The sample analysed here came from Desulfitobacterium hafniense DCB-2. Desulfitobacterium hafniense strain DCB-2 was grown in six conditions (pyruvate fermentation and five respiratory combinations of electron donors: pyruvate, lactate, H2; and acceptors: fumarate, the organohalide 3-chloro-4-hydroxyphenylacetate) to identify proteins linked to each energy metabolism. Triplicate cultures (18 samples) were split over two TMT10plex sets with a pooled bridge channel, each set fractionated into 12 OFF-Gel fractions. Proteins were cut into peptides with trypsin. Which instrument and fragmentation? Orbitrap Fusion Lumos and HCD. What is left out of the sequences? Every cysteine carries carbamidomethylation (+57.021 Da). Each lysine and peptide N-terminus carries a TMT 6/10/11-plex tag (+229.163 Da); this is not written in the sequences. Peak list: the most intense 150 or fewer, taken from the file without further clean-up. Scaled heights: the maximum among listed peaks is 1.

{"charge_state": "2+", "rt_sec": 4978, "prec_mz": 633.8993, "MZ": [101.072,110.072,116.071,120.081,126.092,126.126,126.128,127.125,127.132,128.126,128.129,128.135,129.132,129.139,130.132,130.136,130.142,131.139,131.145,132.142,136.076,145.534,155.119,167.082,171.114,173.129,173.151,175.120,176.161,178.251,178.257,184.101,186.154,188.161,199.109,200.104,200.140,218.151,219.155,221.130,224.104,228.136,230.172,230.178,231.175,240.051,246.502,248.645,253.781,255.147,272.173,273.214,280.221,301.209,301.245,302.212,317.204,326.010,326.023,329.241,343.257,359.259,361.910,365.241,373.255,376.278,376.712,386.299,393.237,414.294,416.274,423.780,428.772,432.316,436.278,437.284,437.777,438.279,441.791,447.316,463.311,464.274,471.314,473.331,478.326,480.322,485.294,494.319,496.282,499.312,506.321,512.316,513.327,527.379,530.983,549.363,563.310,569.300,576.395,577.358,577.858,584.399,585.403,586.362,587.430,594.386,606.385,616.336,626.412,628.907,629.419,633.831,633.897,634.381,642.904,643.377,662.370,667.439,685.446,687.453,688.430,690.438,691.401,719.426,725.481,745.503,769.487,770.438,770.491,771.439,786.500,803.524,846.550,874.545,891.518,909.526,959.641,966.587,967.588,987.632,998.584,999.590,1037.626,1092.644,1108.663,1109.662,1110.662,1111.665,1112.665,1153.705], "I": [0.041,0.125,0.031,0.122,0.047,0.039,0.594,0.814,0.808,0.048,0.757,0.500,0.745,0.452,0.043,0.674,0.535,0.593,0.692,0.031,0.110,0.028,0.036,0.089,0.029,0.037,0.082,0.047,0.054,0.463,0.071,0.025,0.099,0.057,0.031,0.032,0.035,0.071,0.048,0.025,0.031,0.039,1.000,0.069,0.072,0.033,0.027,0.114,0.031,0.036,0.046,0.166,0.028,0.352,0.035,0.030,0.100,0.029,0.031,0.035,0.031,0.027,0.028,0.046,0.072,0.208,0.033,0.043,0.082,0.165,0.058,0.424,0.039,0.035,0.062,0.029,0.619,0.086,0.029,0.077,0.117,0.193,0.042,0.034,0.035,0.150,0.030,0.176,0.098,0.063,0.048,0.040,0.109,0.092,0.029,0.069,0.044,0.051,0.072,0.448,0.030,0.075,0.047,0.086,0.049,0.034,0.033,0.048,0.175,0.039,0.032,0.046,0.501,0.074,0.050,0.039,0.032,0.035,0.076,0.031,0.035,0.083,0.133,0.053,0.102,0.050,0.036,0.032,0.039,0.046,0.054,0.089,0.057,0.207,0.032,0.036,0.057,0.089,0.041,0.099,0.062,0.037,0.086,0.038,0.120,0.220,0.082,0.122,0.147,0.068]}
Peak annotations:
376.28,y1+
463.31,y2+
576.40,y3+
690.44,y4+
803.52,y5+
966.59,y6+
301.21,b1+
464.27,b2+
577.36,b3+
691.40,b4+
891.52,b6+
786.50,y5-NH3+
273.21,a1+
436.28,a2+
549.36,a3+
633.90,precursor++
136.08,immonium Y
230.17,intact tag
126.13,tag reporter
126.13,tag reporter
127.13,tag reporter
127.13,tag reporter
128.13,tag reporter
128.13,tag reporter
128.14,tag reporter
129.13,tag reporter
129.14,tag reporter
130.13,tag reporter
130.14,tag reporter
130.14,tag reporter
131.14,tag reporter
131.15,tag reporter
132.14,tag reporter iso1
231.18,intact tag iso1
302.21,b1+ iso1
437.28,a2+ iso1
967.59,y6+ iso1
Sequences that fit: {"AYLNLSK": "near certain, 99%"}
PTMs: only the fixed ones; Formula: C53[13C]8H101N11[15N]2O15; Calculated mass: 1265.7749 Da; Backbone bonds with an ion: 6 of 6; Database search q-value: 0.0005; Species: Desulfitobacterium hafniense; Measured neutral mass: 1265.784 Da